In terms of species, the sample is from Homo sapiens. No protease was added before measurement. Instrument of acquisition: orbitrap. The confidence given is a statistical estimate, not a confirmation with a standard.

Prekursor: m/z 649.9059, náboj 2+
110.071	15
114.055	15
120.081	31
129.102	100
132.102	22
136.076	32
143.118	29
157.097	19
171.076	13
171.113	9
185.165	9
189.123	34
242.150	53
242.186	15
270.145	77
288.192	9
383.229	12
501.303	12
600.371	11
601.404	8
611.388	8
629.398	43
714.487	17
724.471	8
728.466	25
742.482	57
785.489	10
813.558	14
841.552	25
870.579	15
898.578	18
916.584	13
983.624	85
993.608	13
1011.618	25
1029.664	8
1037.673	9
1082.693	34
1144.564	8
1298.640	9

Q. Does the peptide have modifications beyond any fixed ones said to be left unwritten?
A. Yes, modified as follows: acetylation on the N-terminus.

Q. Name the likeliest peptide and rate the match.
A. [Acetyl]-AGVLKKTTGLVGL (almost certain, 99%)

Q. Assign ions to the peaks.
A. a10 at 983.624; b3 at 270.145; a3 at 242.150; y2 at 189.123; b10 at 1011.618; y1 at 132.102; y9-18 at 898.578; b1 at 114.055; b2 at 171.076; b10-18 at 993.608; y9 at 916.584; b4 at 383.229; y3 at 288.192; y2-18 at 171.113; y10 at 1029.664

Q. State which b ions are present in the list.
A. b1, b2, b3, b4 and b10.

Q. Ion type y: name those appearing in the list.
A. y1, y2, y3, y9 and y10.